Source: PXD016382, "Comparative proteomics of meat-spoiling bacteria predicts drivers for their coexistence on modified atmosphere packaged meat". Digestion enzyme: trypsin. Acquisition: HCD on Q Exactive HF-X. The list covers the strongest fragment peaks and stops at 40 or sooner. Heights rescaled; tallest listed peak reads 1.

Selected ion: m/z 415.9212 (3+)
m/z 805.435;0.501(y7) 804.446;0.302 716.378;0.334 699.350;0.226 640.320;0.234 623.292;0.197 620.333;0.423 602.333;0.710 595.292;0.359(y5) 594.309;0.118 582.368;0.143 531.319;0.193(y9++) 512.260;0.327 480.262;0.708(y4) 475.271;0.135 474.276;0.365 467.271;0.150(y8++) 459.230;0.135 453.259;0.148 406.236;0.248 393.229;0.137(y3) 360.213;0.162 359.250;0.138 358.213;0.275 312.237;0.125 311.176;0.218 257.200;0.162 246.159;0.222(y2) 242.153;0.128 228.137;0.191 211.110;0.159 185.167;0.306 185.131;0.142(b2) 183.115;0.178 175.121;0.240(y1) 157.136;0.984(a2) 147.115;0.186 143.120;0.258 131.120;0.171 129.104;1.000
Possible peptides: {"ALKKPLN(+0.98)SFAR": "95%"}
Modified residues: deamidation on N7 | Molecular formula: C57H96N16O15 | Calculated mass: 1244.7241 Da | Matched intensity: 32% | Cleavages seen: 8 of 10 | Precursor neutral mass: 1244.742 Da